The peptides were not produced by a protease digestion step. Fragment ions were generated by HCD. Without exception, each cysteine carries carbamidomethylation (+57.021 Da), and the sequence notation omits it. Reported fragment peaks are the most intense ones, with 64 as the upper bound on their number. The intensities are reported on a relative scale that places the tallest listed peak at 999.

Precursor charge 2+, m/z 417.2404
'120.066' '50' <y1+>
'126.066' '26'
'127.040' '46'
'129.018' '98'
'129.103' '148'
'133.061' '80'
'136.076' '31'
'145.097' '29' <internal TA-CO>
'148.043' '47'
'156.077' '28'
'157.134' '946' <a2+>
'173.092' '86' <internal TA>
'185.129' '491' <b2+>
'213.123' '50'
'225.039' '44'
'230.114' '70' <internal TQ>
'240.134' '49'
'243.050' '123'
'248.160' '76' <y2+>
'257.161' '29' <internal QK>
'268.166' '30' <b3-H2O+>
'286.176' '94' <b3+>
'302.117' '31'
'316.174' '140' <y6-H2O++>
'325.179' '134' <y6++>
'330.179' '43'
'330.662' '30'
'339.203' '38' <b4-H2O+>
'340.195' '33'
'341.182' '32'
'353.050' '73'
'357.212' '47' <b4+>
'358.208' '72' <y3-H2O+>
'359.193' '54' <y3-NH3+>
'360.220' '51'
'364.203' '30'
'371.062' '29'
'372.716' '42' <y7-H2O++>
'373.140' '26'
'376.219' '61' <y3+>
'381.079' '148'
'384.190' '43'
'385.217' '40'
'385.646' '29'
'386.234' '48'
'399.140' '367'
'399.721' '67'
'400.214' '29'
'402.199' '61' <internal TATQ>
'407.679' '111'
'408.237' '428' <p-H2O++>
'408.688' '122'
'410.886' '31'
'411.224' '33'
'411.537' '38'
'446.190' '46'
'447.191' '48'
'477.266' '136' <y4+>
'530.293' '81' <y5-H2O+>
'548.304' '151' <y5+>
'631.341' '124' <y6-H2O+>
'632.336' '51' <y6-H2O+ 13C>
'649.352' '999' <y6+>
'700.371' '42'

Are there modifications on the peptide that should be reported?
None to report.

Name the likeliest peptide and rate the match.
AITATQKT
ID confidence: 0.99

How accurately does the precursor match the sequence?
The expected m/z is 417.2400, making the error +1.0 ppm.

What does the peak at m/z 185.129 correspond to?
m/z 185.129 is assigned as b2+, that is, the first 2 residues (AI), charge 1+.

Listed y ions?
y1, y2, y3, y4, y5 and y6.